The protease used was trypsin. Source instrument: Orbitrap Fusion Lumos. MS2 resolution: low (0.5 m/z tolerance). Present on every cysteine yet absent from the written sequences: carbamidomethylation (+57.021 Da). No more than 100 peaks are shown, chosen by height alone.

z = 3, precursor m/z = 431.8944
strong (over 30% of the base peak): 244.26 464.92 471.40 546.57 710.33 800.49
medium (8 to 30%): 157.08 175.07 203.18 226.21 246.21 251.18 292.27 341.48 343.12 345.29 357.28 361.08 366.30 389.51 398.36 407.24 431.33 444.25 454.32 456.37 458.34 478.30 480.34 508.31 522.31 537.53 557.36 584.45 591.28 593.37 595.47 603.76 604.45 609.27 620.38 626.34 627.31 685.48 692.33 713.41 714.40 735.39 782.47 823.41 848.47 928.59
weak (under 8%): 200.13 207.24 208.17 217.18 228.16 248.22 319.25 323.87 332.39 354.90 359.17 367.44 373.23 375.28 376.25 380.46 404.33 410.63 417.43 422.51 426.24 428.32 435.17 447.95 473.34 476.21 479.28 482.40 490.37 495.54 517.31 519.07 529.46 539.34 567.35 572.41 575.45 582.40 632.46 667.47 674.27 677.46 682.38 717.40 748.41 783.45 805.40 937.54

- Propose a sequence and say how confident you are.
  {"SDYKDTLNLPK": "very high"}

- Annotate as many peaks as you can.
  175.07: a2, 203.18: b2, 226.21: y2-H2O, 244.26: y2, 357.28: y3, 366.30: b3, 454.32: y4-NH3, 464.92: y8^2+, 471.40: y4, 476.21: b4-H2O, 546.57: y9^2+, 584.45: y5, 591.28: b5-H2O, 609.27: b5, 667.47: y6-H2O, 685.48: y6, 692.33: b6-H2O, 710.33: b6, 800.49: y7, 805.40: b7-H2O, 823.41: b7, 928.59: y8, 937.54: b8

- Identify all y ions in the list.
  y2, y3, y4, y5, y6, y7, y8 and y9.

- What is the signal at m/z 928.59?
  m/z 928.59 corresponds to y8, i.e. the last 8 residues (KDTLNLPK), charge 1+.

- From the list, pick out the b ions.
  b2, b3, b5, b6, b7 and b8.

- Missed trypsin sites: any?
  1 altogether: after K4.